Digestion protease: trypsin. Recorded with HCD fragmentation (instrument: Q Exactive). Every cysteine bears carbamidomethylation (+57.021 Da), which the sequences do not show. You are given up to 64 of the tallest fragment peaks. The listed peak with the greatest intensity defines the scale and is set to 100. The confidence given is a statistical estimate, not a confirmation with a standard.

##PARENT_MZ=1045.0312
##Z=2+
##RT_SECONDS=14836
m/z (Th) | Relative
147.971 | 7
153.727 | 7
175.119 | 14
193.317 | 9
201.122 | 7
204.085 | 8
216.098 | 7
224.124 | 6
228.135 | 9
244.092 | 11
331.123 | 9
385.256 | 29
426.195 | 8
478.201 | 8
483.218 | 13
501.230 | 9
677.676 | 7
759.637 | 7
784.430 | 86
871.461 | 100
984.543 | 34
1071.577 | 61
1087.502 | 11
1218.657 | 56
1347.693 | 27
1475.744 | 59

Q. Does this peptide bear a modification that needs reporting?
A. No.

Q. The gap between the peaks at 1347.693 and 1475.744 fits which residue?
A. The residue mass of glutamine (Q) is 128.059, which matches the gap of 128.051.

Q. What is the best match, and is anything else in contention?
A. LSQDGIQEFSLSPSTNPIR (0.99)

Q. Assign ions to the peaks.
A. 175.119 [y1], 201.122 [b2], 216.098 [int(SQ)], 244.092 [int(QD)], 331.123 [int(SQD)], 385.256 [y3], 426.195 [b4-H2O], 483.218 [b5-H2O], 501.230 [b5], 784.430 [y7], 871.461 [y8], 984.543 [y9], 1071.577 [y10], 1087.502 [b10-H2O], 1218.657 [y11], 1347.693 [y12], 1475.744 [y13]

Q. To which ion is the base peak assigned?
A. The m/z 871.461 peak is y8, meaning the last 8 residues (SPSTNPIR), charge 1+.